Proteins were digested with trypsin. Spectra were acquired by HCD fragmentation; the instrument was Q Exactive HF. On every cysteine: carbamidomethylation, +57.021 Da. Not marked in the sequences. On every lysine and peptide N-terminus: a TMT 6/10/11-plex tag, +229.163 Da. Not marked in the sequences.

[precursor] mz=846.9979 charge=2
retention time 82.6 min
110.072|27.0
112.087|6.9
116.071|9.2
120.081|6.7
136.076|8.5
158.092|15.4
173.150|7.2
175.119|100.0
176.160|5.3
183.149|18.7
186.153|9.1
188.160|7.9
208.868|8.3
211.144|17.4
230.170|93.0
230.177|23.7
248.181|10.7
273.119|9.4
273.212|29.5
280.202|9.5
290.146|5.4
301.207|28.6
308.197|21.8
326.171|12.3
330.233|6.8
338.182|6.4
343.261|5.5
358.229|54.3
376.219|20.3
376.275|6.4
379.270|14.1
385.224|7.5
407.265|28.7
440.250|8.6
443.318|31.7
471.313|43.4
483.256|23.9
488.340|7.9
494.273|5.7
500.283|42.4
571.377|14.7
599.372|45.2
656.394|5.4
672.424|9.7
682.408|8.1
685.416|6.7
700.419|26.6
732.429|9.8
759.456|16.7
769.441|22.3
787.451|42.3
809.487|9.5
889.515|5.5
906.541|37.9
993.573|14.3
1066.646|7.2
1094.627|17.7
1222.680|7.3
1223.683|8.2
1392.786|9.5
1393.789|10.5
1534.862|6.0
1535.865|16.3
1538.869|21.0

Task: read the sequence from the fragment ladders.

Precursor: m/z 846.9979; charge: 2+; neutral mass: 1691.981 Da.

y ions read from the C-terminal end; the starting point is water plus a proton (19.018):
y1 175.119: +156.101 = R
y2 290.146: +115.027 = D
y4 500.283: +210.137 = a gap that could be L/I + P
y 809.487: +309.204 = a stretch that the mass alone does not identify
y 906.541: +97.054 = P
y 993.573: +87.032 = S
y 1222.680: +229.107 = a gap that could be Q + T
y 1392.786: +170.106 = a gap that could be A + V, or G + L/I
Last y ion to whole peptide (MH+): 300.20 = A with the terminal +229.16

b ladder, read from the N-terminal end, beginning with a proton (1.007):
b1 301.207: +300.200 = A with the terminal +229.16
b2 358.229: +57.022 = G
b3 471.313: +113.084 = L/I
b4 599.372: +128.059 = Q
b5 700.419: +101.047 = T
b6 787.451: +87.032 = S

So far the sequence reads AGLQTSP[309.204 Da][210.137 Da]DR, with masses in place of the unread parts. Each L may be isoleucine.

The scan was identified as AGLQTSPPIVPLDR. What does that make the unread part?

The gap of 309.204 is PIV, calculated 309.205.
The gap of 210.137 is PL, calculated 210.137.
The whole peptide comes to 1691.977 Da, against 1691.981 measured.

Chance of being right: 99%
Annotated peaks:
imm R-NH3 112.09
y1-NH3 158.09
y1 175.12
internal PI-CO 183.15
internal PI 211.14
whole tag 230.17
y2-NH3 273.12
a1 273.21
y2 290.15
b1 301.21
internal PPI 308.20
internal PLD 326.17
a2 330.23
b2 358.23
internal PPIV 407.27
a3 443.32
b3 471.31
y4-NH3 483.26
y4 500.28
a4 571.38
b4 599.37
a5 672.42
b5-H2O 682.41
b5 700.42
a6 759.46
b6-H2O 769.44
b6 787.45
y7 809.49
y8-NH3 889.52
y8 906.54
y9 993.57
y11 1222.68
y11 iso1 1223.68
y13 1392.79
y13 iso1 1393.79